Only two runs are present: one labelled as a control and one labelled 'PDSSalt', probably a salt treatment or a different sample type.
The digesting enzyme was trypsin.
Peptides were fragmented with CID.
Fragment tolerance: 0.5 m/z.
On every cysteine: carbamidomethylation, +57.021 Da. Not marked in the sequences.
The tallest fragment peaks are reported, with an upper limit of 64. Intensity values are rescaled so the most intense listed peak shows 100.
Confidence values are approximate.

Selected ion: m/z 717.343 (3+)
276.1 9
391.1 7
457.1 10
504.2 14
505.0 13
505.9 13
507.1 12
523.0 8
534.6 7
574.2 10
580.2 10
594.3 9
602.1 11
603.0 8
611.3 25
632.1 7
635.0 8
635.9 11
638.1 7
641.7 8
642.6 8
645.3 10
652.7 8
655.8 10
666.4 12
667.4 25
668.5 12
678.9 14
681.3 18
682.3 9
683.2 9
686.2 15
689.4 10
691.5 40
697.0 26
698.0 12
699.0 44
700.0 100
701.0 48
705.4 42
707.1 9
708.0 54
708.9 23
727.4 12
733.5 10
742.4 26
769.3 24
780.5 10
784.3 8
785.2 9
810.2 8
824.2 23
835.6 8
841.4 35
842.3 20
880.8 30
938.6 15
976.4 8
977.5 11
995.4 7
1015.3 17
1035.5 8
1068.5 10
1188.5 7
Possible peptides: {"DRPDLTAPESCQLYLDTR": 0.99}
Theoretical neutral mass: 2149.0110 Da
Bonds covered: 8 of 17
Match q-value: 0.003
Observed mass: 2149.007 Da
Order not shown by the fragments: D1-A7, P8-E9, C11-Q12, T17-R18
Peak assignments: 276.1 -> y2, 391.1 -> y3, 504.2 -> y4, 667.4 -> y5, 780.5 -> y6, 1068.5 -> y8, 534.6 -> y8²⁺, 691.5 -> y11²⁺, 769.3 -> b7, 995.4 -> b9, 686.2 -> b12²⁺, 742.4 -> b13²⁺, 824.2 -> b14²⁺, 880.8 -> b15²⁺, 580.2 -> b5-NH3, 681.3 -> b6-NH3, 733.5 -> b13-H2O²⁺, 668.5 -> y5 isotope, 682.3 -> b6-NH3 isotope